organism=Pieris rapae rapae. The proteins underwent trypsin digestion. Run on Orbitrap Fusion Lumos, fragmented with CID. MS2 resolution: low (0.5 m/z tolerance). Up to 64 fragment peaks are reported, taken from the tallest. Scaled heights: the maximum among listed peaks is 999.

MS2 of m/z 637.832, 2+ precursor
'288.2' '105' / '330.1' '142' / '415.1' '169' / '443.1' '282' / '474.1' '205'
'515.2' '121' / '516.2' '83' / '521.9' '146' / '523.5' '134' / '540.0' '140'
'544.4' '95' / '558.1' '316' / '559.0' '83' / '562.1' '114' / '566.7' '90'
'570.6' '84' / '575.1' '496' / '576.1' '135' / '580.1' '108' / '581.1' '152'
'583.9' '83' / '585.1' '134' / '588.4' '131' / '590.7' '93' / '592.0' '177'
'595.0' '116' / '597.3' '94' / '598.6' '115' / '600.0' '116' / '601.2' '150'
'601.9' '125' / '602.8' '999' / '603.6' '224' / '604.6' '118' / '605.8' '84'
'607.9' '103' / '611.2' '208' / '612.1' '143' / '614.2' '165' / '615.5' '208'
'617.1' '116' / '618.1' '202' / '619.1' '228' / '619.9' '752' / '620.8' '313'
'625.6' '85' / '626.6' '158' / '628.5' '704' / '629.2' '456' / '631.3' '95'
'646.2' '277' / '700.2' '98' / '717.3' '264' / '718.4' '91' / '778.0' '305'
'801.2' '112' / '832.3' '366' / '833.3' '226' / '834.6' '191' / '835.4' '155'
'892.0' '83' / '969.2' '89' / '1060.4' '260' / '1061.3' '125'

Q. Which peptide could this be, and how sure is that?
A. LTDLDAATGELR [99%]

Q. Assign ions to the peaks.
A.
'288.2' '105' y2 / '330.1' '142' b3 / '415.1' '169' a4 / '443.1' '282' b4 / '474.1' '205' y4
'515.2' '121' none / '516.2' '83' none / '521.9' '146' none / '523.5' '134' none / '540.0' '140' none
'544.4' '95' none / '558.1' '316' b5 / '559.0' '83' b5 13C / '562.1' '114' none / '566.7' '90' none
'570.6' '84' none / '575.1' '496' y5 / '576.1' '135' y5 13C / '580.1' '108' none / '581.1' '152' none
'583.9' '83' none / '585.1' '134' none / '588.4' '131' none / '590.7' '93' none / '592.0' '177' none
'595.0' '116' none / '597.3' '94' none / '598.6' '115' none / '600.0' '116' none / '601.2' '150' none
'601.9' '125' none / '602.8' '999' none / '603.6' '224' none / '604.6' '118' none / '605.8' '84' none
'607.9' '103' none / '611.2' '208' b6-H2O / '612.1' '143' none / '614.2' '165' none / '615.5' '208' none
'617.1' '116' none / '618.1' '202' none / '619.1' '228' none / '619.9' '752' none / '620.8' '313' none
'625.6' '85' none / '626.6' '158' none / '628.5' '704' precursor-H2O^2 / '629.2' '456' none / '631.3' '95' none
'646.2' '277' y6 / '700.2' '98' b7 / '717.3' '264' y7 / '718.4' '91' y7 13C / '778.0' '305' none
'801.2' '112' b8 / '832.3' '366' y8 / '833.3' '226' y8 13C / '834.6' '191' none / '835.4' '155' none
'892.0' '83' none / '969.2' '89' b10-H2O / '1060.4' '260' y10 / '1061.3' '125' y10 13C

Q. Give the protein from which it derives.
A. Uncharacterized protein (PIBRA_LOCUS7435, A0A9P0TFP5, Pieris brassicae), residues 196 to 207; it is shared, with other genes numbering 1.

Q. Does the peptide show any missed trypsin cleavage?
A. Missed cleavages: none.

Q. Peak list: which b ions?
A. b3, b4, b5, b7 and b8.